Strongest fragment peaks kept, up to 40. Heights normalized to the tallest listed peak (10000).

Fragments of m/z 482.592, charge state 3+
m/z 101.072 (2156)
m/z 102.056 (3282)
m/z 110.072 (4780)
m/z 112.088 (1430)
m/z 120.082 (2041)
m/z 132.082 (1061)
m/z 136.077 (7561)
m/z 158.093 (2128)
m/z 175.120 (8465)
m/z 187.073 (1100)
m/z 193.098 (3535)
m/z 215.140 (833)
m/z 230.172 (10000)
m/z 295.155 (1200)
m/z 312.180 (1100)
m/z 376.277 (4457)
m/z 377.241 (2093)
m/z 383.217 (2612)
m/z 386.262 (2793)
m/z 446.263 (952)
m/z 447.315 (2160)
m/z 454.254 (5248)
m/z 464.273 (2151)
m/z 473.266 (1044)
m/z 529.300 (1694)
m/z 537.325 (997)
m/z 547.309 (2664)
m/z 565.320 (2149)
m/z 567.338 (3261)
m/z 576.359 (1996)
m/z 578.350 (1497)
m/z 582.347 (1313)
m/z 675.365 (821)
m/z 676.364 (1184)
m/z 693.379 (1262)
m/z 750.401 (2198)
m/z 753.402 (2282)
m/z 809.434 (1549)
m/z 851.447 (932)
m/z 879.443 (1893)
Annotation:
175.120: y(1)
312.180: y(2)
383.217: y(3)
454.254: y(4)
567.338: y(5)
753.402: y(7)
377.241: b(1)
464.273: b(2)
565.320: b(3)
693.379: b(4)
750.401: b(5)
879.443: b(6)
158.093: y(1)-NH3
295.155: y(2)-NH3
446.263: b(2)-H2O
547.309: b(3)-H2O
675.365: b(4)-H2O
537.325: a(3)
851.447: a(6)
187.073: internal GE
101.072: Q immonium
102.056: E immonium
110.072: H immonium
112.088: R-NH3 immonium
120.082: F immonium
230.172: tag ion
Proposed sequence: [+229.1629]-FSTQGELAAHR
Certainty: very strong
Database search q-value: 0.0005
Protein: Cbb3-type cytochrome c oxidase subunit (ccoP, Q0K9A9)
Position in protein: 93-103
Taxon: Cupriavidus necator
Measured neutral mass: 1444.754 Da

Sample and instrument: Organism: Cupriavidus necator H16. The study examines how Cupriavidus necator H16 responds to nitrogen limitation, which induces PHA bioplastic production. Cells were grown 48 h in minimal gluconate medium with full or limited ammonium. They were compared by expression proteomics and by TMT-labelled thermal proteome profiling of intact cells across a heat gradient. Conditions of this sample: strain: H16; material: cells. Protease for the digest: trypsin. Which instrument? Q Exactive. Fragments with a clear isotope pattern were recalculated as singly charged ions.